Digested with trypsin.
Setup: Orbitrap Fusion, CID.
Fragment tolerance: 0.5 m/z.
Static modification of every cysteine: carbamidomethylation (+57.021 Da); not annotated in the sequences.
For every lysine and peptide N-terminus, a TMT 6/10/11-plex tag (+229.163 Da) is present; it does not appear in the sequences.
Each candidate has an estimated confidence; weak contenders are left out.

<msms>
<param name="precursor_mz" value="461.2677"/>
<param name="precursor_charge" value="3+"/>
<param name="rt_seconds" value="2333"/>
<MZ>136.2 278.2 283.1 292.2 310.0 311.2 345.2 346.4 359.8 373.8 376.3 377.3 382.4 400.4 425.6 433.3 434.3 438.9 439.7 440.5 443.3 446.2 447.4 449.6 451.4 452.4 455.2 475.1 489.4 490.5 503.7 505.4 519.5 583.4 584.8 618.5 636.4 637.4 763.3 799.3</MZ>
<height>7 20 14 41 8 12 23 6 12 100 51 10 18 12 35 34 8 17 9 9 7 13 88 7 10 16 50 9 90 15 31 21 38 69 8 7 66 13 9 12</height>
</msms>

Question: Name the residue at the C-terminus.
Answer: Lysine, i.e. K.

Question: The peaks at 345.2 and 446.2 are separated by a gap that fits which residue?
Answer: Delta = 101.0; match: threonine (T) (residue mass 101.0).

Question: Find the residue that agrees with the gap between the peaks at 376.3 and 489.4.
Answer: The spacing of 113.1 matches leucine or isoleucine (L/I), whose residue mass is 113.1.

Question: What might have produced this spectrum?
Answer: DTHYFIK (0.99)

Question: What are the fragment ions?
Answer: 376.3 -> y1, 489.4 -> y2, 636.4 -> y3, 400.4 -> y4++, 519.5 -> y6++, 345.2 -> b1, 446.2 -> b2, 583.4 -> b3, 292.2 -> b3++, 373.8 -> b4++, 447.4 -> b5++, 503.7 -> b6++, 618.5 -> y3-H2O, 455.2 -> precursor-H2O+++, 136.2 -> imm Y, 377.3 -> y1 isotope, 490.5 -> y2 isotope, 637.4 -> y3 isotope

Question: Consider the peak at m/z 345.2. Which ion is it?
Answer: The m/z 345.2 peak is b1, meaning the first residue (D), charge 1+.

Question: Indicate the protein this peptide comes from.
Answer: Teneurin-1 (TENM1, Q9UKZ4), residues 2571 to 2577 (other genes whose proteins hold it: 1).